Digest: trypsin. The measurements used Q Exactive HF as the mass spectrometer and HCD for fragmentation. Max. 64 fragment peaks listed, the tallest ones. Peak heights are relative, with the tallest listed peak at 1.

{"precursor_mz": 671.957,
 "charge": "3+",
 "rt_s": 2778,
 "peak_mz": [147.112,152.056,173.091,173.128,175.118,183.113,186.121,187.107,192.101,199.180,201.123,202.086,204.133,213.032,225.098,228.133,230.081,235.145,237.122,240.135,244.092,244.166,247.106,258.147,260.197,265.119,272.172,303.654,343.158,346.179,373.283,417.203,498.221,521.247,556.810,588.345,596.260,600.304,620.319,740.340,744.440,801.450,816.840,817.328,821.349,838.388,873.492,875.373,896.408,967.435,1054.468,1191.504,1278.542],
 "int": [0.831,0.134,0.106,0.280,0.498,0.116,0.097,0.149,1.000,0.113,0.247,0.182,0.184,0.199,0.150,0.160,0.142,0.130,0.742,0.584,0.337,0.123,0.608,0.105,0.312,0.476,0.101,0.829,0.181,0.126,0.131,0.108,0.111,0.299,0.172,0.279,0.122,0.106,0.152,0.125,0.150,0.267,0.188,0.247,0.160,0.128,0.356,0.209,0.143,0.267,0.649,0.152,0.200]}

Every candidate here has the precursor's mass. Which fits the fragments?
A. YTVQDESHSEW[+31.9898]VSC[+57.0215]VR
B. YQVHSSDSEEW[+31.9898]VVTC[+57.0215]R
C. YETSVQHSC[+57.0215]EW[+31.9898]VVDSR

(A)

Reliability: 0.90
Assignments:
* 175.118 = y1
* 237.122 = a2
* 247.106 = b2-H2O
* 265.119 = b2
* 343.158 = internal VQD
* 346.179 = b3-H2O
* 521.247 = y4
* 596.260 = y9++
* 620.319 = y5
* 816.840 = y13-H2O++
* 817.328 = y13-NH3++
* 821.349 = y6-NH3
* 838.388 = y6
* 875.373 = y14++
* 967.435 = y7
* 1054.468 = y8
* 1191.504 = y9
* 1278.542 = y10